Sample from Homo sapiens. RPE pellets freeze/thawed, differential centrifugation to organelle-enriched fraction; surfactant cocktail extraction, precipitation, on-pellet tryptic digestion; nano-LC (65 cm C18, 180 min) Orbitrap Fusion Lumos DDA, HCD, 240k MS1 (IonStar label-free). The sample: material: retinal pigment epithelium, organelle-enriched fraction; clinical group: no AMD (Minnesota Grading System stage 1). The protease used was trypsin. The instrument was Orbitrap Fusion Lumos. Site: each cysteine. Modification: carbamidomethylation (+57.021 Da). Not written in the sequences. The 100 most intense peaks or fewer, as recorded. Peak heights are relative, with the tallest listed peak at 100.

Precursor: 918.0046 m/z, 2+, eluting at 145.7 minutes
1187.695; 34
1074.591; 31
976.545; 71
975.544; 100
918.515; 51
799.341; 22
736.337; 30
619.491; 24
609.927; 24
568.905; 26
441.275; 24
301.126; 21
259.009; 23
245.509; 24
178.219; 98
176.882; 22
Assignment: WNYALLVPMLGLAAFR (about even)
Precursor neutral mass: 1833.995 Da
Fragment assignments:
- y(9)+, 975.544
- y(11)+ +LV, 1187.695
- b(2)+ +WN, 301.126
- y(9)+ 13C, 976.545